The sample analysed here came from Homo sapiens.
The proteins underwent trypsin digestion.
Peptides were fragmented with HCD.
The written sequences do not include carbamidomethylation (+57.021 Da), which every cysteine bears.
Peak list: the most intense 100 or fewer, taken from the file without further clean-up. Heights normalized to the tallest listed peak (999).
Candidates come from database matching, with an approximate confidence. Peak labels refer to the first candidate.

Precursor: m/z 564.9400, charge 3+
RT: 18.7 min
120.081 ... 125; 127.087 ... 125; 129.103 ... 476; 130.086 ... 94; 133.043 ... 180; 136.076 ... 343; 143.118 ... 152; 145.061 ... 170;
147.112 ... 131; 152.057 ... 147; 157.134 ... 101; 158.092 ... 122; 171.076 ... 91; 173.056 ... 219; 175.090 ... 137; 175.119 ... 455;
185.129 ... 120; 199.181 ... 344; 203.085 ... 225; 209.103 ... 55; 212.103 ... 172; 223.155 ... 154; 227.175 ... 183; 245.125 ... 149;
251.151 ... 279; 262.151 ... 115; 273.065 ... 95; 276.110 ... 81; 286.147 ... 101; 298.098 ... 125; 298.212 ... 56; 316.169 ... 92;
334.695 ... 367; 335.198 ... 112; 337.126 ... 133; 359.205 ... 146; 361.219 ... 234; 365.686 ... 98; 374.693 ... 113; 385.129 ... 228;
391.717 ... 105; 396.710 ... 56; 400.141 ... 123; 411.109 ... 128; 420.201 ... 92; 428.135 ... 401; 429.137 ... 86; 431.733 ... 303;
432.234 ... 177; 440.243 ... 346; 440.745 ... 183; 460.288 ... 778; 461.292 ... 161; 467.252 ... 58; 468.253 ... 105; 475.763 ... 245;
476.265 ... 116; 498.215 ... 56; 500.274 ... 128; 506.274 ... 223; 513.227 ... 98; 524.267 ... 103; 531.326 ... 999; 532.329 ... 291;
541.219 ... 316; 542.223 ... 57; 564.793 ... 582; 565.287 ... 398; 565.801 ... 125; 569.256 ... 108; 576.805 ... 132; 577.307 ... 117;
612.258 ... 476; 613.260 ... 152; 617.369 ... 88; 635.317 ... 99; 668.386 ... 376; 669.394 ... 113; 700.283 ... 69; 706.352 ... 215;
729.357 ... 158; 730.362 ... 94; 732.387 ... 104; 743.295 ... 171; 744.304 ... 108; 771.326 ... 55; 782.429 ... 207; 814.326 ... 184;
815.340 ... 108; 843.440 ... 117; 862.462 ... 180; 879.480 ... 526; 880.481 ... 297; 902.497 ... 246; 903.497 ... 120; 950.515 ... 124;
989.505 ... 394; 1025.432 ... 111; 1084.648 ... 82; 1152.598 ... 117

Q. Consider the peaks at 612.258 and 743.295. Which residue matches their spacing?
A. The spacing of 131.037 matches methionine (M), whose residue mass is 131.040.

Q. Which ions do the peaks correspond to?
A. 175.12 y1, 262.15 y2, 361.22 y3, 460.29 y4, 531.33 y5, 668.39 y6, 334.70 y6^2, 782.43 y7, 391.72 y7^2, 879.48 y8, 440.24 y8^2, 950.52 y9, 475.76 y9^2, 1152.60 y11, 576.81 y11^2, 468.25 y13^3, 428.14 b3, 541.22 b4, 612.26 b5, 743.30 b6, 814.33 b7, 1025.43 b9, 158.09 y1-NH3, 245.13 y2-NH3, 862.46 y8-NH3, 431.73 y8-NH3^2, 467.25 y9-NH3^2, 273.07 b2-H2O, 400.14 a3, 513.23 a4, 157.13 int. LA-CO, 175.09 int. AM-CO, 185.13 int. LA, 203.09 int. AM, 209.10 int. HA, 212.10 int. PN, 223.16 int. HL-CO, 251.15 int. HL, 298.10 int. CH, 316.17 int. LAM, 420.20 int. APNH, 133.04 immonium C(cam), 335.20 y6^2 M+1, 429.14 b3 M+1, 432.23 y8-NH3^2 M+1, 440.75 y8^2 M+1, 461.29 y4 M+1, 476.27 y9^2 M+1, 532.33 y5 M+1, 542.22 b4 M+1, 577.31 y11^2 M+1, 613.26 b5 M+1, 669.39 y6 M+1, 744.30 b6 M+1, 880.48 y8 M+1

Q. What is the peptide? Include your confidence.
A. (carb)-SCHLAMAPNHAVVSR
ID confidence: 0.99
Competing matches: -